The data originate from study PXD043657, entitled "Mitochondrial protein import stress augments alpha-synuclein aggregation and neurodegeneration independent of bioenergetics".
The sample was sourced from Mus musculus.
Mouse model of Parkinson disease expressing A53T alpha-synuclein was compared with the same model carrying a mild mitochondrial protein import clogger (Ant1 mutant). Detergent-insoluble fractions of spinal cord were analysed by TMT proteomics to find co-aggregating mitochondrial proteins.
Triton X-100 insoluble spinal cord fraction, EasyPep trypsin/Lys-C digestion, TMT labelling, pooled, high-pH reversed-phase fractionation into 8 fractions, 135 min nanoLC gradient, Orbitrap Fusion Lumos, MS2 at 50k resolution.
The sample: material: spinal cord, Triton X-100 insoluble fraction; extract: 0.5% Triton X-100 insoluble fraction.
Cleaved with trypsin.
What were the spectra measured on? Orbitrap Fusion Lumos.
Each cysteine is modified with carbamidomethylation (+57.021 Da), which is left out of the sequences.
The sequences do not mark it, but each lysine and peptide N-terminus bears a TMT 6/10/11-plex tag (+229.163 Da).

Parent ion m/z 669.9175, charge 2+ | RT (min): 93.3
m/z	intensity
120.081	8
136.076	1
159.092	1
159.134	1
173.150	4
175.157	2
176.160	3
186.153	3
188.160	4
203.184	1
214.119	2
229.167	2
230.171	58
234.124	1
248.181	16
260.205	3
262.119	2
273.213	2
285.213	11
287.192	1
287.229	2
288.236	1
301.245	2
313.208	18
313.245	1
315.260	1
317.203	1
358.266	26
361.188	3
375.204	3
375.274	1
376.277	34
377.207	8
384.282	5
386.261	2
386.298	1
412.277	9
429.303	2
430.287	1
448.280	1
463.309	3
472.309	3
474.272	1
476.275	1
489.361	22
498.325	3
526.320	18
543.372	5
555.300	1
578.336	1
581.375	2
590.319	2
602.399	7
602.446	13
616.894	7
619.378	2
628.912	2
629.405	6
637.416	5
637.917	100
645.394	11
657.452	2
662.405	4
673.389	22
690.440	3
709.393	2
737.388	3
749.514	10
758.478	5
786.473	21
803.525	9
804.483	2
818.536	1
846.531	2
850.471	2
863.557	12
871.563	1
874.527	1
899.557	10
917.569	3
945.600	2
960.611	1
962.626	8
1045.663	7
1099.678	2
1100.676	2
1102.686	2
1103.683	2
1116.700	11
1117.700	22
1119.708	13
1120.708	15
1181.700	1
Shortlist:
  M[+15.9949]VNFLLK - 99%
PTMs: oxidation on M1
Calculated monoisotopic mass: 1337.8147 Da
Error: +4.3 ppm
Explained intensity: 59%
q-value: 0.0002
Observed mass: 1337.820 Da
Residues the ladder does not order: none
Fragment assignments:
637.917	prec-CH4SO^2
230.171	cleaved tag
376.277	y1
358.266	y1-H2O
673.389	b4-CH4SO
489.361	y2
786.473	b5-CH4SO
526.320	b3-CH4SO
602.446	y3
863.557	y5
899.557	b6-CH4SO
749.514	y4
412.277	b2-CH4SO
377.207	b1
962.626	y6
120.081	imm. F
737.388	b4
590.319	b3
846.531	y5-NH3
850.471	b5
945.600	y6-NH3
709.393	a4
448.280	a2
476.275	b2